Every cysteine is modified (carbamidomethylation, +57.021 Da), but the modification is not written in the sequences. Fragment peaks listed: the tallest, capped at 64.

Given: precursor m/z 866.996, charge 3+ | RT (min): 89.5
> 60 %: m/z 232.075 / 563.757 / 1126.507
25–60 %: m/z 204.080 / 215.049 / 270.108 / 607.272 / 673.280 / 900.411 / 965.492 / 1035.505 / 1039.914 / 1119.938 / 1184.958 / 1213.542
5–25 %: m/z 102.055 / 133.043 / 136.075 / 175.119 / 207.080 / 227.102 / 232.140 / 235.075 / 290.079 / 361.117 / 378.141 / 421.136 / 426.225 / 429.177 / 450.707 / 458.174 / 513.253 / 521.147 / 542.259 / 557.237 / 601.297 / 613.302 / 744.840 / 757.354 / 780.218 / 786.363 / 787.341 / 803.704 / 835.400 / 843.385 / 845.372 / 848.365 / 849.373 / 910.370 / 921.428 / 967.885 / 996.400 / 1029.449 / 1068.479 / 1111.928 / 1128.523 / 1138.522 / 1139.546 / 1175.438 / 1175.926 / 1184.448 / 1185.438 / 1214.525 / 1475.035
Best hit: ACECSGDMDSCISPEGGLCSGHGR
Estimated confidence: 99%
Chemical formula: C97H155N33O41S5
Theoretical neutral mass: 2597.9662 Da
Intensity explained: 64%
Bonds covered: 18 of 23
Observed mass: 2597.966 Da
Order not fixed by the main ion series: A1-C2, M8-D9, S10-I12, G21-H22
Peak identities: Imm-E 102.06, Imm-C(cam) 133.04, y1 175.12, a2 204.08, int(PE) 227.10, b2 232.08, y2 232.14, int(CE) 290.08, b3 361.12, y4 426.23, y9 2+ 450.71, y5 513.25, b4 521.15, y11 2+ 563.76, y12 2+ 607.27, y6 673.28, b7 780.22, y7 786.36, y15 2+ 787.34, y8 843.39, y9 900.41, y17 2+ 910.37, y18 2+ 967.89, y19 2+ 996.40, y10 1029.45, y20 2+ 1039.91, y21 2+ 1119.94, y11 1126.51, b22-H2O 2+ 1175.44, y22-NH3 2+ 1175.93, y22 2+ 1184.45, y12 1213.54

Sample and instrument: The sample is from Homo sapiens. Sample details: material: colorectal tissue, microdissected cells (FFPE); clinical group: cancer. Protease used: trypsin. Fragmentation | HCD.